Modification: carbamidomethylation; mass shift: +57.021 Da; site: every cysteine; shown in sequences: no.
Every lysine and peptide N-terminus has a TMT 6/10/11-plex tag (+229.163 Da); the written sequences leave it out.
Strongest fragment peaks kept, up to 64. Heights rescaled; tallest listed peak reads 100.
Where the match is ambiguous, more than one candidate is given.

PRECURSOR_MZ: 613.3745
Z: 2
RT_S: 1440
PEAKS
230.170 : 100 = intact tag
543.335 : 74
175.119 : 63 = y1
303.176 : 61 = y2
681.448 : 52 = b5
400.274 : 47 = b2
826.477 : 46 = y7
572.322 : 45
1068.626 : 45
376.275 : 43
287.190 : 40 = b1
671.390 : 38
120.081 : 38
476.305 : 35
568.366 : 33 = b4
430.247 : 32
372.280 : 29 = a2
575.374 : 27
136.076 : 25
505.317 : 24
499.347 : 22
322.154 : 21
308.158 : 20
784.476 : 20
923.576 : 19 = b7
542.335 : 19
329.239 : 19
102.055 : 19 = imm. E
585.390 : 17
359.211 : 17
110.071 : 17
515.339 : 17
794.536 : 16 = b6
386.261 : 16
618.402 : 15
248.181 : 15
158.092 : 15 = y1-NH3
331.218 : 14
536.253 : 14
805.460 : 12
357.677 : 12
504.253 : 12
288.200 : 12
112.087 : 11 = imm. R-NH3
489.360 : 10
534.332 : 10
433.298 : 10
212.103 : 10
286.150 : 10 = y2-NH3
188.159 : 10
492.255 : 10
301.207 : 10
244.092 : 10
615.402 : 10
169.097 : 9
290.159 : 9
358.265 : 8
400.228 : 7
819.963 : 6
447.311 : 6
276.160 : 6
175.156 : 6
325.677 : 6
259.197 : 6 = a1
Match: GLPALLEQR
Reliability: confident, 99%
Modifications: only the fixed ones
Chemical formula: C52[13C]4H97N14[15N]O15
Theoretical neutral mass: 1224.7393 Da
Precursor error: -4.0 ppm
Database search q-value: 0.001
Precursor neutral mass: 1224.734 Da

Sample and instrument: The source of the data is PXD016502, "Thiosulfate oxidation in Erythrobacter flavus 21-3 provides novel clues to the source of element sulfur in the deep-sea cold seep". Sample organism: Qipengyuania flava. Sample conditions: strain: 21-3; genome: CP032228; material: cells; genotype: wild type; medium: 2216E marine broth in artificial seawater. Enzymatic digestion was performed using trypsin. Instrument: Q Exactive Plus (fragmentation by HCD).